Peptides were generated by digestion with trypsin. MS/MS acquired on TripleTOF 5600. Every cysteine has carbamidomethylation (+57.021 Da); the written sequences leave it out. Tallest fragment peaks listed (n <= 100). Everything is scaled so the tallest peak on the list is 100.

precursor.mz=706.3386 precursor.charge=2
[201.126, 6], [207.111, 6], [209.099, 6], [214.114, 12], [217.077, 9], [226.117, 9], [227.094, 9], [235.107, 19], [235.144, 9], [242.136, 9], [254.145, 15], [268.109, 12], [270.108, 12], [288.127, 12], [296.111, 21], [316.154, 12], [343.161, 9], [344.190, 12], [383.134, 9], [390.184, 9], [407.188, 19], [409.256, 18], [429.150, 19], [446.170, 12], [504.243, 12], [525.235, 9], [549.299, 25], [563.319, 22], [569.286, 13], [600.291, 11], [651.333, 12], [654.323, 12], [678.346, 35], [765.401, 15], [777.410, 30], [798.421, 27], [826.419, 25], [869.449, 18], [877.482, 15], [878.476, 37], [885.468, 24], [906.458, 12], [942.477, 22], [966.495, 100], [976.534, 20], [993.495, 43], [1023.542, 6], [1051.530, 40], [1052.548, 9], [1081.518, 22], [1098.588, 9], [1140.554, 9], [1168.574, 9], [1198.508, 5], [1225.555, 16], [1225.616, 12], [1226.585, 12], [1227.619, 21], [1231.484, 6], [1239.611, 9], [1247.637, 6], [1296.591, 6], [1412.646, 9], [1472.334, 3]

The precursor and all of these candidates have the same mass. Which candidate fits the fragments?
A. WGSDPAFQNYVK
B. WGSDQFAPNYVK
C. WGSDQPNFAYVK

Option A: WGSDPAFQNYVK.

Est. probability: 99%
Ions assigned: y5 at 651.33, y6 at 798.42, y7 at 869.45, y8 at 966.50, y9 at 1081.52, y10 at 1168.57, b4 at 446.17